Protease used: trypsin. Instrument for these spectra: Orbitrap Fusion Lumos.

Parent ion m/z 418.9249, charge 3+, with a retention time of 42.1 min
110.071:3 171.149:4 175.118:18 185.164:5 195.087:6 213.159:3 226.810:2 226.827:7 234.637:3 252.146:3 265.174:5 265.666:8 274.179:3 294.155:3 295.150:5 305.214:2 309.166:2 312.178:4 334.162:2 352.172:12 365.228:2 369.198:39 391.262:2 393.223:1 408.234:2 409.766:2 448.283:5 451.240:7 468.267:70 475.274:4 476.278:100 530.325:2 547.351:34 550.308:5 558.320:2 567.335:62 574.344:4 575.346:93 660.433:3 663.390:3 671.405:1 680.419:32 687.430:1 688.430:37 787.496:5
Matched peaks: y1+ +R 175.118; y2+ +H 312.178; y3+ +G 369.198; y4+ +V 468.267; y4++ 234.637; y5+ +V 567.335; y6+ +I 680.419; b2+ +[TMTpro]-NG 476.278; b3+ +V 575.346; b4+ +I 688.430; b5+ +V 787.496; y2-NH3+ 295.150; y3-NH3+ 352.172; y4-NH3+ 451.240; y5-NH3+ 550.308; y6-NH3+ 663.390; b3-NH3+ 558.320; b4-NH3+ 671.405; a1+ 391.262; a2+ 448.283; a3+ 547.351; a4+ 660.433; int VI-CO 185.164; int GH 195.087; int VI 213.159; int VGH 294.155; int VVGH 393.223; Imm-H 110.071; intact tag 305.214
Best candidate: [TMTpro]-NGVIVVGHR (very high)
Monoisotopic mass: 1253.7529 Da
Mass error: -0.0 ppm
Intensity explained: 91%
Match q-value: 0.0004
Precursor neutral mass: 1253.753 Da
Stretches of unproven order: N1-G2